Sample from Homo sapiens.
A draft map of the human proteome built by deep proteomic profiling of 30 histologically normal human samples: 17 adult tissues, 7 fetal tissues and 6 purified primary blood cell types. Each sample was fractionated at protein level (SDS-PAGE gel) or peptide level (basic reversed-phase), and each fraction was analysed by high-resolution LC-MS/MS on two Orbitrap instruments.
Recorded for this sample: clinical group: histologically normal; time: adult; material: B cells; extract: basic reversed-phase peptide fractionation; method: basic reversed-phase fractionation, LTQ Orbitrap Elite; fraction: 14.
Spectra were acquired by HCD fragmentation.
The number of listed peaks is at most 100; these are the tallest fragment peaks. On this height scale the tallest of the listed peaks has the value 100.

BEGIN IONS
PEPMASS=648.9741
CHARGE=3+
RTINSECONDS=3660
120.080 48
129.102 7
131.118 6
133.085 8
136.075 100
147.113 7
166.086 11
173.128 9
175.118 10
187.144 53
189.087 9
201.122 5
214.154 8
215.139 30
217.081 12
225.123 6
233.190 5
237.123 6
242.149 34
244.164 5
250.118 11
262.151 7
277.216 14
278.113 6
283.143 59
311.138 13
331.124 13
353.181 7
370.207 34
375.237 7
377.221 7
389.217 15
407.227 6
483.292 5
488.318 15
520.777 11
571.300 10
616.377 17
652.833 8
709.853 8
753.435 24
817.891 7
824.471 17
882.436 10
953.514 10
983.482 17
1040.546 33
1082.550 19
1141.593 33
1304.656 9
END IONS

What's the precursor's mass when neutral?
1943.900 Da, calculated as (m/z − 1.00728) × 3.

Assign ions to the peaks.
175.118: y1+ | 262.151: y2+ | 375.237: y3+ | 488.318: y4+ | 616.377: y5+ | 753.435: y6+ | 377.221: y6++ | 824.471: y7+ | 953.514: y8+ | 1040.546: y9+ | 520.777: y9++ | 1141.593: y10+ | 571.300: y10++ | 1304.656: y11+ | 652.833: y11++ | 709.853: y12++ | 817.891: y14++ | 311.138: b2+ | 283.143: a2+ | 173.128: LS-CO internal | 189.087: TS internal | 201.122: LS internal | 214.154: QI-CO internal | 217.081: SE internal | 242.149: QI internal | 250.118: NY-CO internal | 278.113: NY internal | 331.124: SEN internal | 120.080: imm(F) | 136.075: imm(Y)

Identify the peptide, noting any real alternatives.
YFSENYTSEAHQILSR, 99%

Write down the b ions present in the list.
b2.

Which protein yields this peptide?
ELMO domain-containing protein 2 (ELMOD2, Q8IZ81), residues 179 to 194.

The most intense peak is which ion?
m/z 136.075, ion imm(Y), the immonium ion of tyrosine.